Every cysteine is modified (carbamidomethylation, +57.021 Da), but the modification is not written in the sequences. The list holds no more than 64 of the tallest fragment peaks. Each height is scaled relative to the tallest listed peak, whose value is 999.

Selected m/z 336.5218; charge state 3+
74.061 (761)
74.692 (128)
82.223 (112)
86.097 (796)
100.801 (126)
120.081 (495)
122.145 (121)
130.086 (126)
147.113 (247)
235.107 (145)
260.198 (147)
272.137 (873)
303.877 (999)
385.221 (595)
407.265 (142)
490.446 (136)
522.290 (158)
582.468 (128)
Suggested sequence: RDLTDFLK, very high, 99%
Modifications: none; Formula: C45H74N12O14; Theoretical neutral mass: 1006.5447 Da; Mass error: -1.2 ppm; Explained intensity: 70%; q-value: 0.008; From protein: Collagen alpha-3(VI) chain (Col6a3, E9PWQ3); Protein positions: 2569-2576
Peaks accounted for:
y1++	74.06
Imm-L/I	86.10
Imm-F	120.08
y1-NH3	130.09
y1	147.11
y2	260.20
b2	272.14
b3	385.22
y3	407.27
y4	522.29

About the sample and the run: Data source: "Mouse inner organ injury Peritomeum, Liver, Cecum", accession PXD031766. Sampled organism(s): Mus musculus. Experimental condition: strain: C57BL/6J; genotype: wild type; material: peritoneum; site: distant wound; treatment: surface matrix labeling with NHS-biotin and distant injury; time: 24 hours post injury; extract: streptavidin pulldown of biotin-labeled matrix. Proteolytic enzyme: trypsin. Instrument used: Q Exactive HF. Fragmentation used: HCD.